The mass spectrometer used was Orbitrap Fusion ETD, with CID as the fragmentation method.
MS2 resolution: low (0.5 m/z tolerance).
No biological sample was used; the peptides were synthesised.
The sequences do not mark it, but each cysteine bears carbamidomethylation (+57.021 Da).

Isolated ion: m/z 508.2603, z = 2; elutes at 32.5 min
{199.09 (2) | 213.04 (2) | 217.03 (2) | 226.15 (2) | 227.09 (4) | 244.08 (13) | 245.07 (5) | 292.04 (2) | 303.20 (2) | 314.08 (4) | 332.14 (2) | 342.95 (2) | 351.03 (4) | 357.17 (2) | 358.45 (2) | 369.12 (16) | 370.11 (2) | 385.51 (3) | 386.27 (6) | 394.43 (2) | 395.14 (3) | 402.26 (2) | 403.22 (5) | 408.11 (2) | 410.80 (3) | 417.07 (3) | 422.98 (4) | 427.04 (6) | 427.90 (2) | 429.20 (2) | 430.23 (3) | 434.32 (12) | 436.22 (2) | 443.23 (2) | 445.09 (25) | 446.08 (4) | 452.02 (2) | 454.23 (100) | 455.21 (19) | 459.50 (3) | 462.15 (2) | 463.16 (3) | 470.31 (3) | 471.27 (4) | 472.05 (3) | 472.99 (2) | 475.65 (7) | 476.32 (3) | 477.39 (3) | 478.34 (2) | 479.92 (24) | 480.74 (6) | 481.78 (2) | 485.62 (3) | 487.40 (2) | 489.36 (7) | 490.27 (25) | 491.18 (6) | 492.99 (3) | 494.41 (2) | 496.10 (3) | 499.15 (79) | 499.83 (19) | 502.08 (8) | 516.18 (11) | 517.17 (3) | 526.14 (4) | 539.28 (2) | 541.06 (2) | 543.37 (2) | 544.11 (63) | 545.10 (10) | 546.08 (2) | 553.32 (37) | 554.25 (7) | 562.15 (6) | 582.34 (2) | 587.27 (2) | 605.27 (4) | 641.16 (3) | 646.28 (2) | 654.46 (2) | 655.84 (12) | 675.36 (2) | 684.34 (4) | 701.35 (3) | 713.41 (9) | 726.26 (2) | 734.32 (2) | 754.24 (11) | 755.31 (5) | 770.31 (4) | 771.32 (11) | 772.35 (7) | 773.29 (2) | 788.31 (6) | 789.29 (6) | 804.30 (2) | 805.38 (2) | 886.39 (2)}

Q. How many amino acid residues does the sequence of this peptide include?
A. 9 residues in total.

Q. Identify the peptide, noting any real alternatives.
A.
1) EDSMVPLPK | 0.99

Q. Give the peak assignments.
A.
  244.08 y2
  314.08 b3-H2O
  357.17 y3
  445.09 b4-H2O
  446.08 b4-H2O iso1
  454.23 y4
  455.21 y4 iso1
  463.16 b4
  499.15 precursor-H2O^2
  544.11 b5-H2O
  545.10 b5-H2O iso1
  553.32 y5
  554.25 y5 iso1
  562.15 b5
  641.16 b6-H2O
  684.34 y6
  754.24 b7-H2O
  755.31 b7-H2O iso1
  771.32 y7
  886.39 y8

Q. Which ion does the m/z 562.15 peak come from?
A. m/z: 562.15 | Ion: b5 | Description: the first 5 residues (EDSMV), charge 1+

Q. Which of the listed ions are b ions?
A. b4 and b5.